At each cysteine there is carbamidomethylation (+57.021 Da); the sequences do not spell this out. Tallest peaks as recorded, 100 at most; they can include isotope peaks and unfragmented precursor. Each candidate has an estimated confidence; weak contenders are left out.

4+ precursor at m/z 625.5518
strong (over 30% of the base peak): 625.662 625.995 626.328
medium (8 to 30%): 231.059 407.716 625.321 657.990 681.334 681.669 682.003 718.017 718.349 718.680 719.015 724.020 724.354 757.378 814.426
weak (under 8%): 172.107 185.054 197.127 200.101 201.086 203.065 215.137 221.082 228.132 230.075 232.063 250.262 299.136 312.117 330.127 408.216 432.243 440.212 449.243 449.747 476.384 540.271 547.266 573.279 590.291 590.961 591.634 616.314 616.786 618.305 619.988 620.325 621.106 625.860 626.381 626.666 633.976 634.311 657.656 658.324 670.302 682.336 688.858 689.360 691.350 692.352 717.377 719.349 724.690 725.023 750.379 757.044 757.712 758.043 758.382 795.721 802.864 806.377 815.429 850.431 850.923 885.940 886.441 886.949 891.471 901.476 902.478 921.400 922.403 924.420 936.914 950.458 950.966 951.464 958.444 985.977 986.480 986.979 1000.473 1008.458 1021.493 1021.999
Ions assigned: y4+ 432.24; y5+ 547.27; y6+ 618.31; y7+ 717.38; y8+ 814.43; y8++ 407.72; y14++ 750.38; y16++ 850.43; y17++ 885.94; y17+++ 590.96; y18++ 950.46; y18+++ 633.98; y19++ 985.98; y19+++ 657.66; y20++ 1021.49; y20+++ 681.33; y21+++ 724.02; y22+++ 757.04; b2+ 231.06; b3+ 330.13; b3-H2O+ 312.12; a2+ 203.07; internal PVADG 440.21; b2+ 13C 232.06; y8++ 13C 408.22; y18+++ 13C 634.31; y19+++ 13C 657.99; y19+++ 13C2 658.32; y20+++ 13C 681.67; y20+++ 13C2 682.00; y20+++ 13C3 682.34; y21+++ 13C 724.35; y21+++ 13C2 724.69; y21+++ 13C3 725.02; y22+++ 13C 757.38; y22+++ 13C2 757.71; y22+++ 13C3 758.04; y8+ 13C 815.43; y17++ 13C 886.44; y17++ 13C2 886.95; y19++ 13C 986.48; y19++ 13C2 986.98; y20++ 13C 1022.00
Proposed peptides: {"DDVQAAEAEANKKDEAPVADGVEK": "99%"}
Mods: none
Precursor error: +0.3 ppm
Cleavages seen: 13 of 23
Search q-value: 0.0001
Protein match: Neuromodulin (GAP43, P17677)
Residues the ladder does not order: E9-A10, N11-A16, G21-K24

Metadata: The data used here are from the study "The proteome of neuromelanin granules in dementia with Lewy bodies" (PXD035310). Organism(s): Homo sapiens. Enzyme used for proteolysis: trypsin. The instrument was Orbitrap Fusion Lumos, and the fragmentation method was HCD.